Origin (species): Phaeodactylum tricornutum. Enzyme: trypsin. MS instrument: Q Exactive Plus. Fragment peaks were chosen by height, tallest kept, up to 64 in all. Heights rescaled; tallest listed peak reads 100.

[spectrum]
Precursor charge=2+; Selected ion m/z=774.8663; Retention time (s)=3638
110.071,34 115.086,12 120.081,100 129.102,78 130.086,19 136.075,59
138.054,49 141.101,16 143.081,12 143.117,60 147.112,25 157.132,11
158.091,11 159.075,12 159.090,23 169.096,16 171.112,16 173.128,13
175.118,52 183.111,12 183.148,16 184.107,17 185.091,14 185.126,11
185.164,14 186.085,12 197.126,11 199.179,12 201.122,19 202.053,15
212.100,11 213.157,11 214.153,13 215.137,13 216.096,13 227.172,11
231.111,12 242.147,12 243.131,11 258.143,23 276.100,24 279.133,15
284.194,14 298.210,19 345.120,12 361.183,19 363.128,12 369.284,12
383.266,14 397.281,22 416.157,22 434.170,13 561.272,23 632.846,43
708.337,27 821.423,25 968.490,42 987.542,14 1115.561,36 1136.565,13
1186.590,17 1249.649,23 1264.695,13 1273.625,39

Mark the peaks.
120.081 imm F, 158.091 y1-NH3, 175.118 y1, 212.100 b2-CH4SO, 276.100 b2, 345.120 b3-H2O, 363.128 b3, 416.157 b4-H2O, 434.170 b4, 561.272 y5, 708.337 y6, 821.423 y7, 968.490 y8, 1115.561 y9, 1186.590 y10, 1273.625 y11

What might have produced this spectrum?
[Carbamidomethyl]-AM[Oxidation]SAFFLFSQGNR, 85%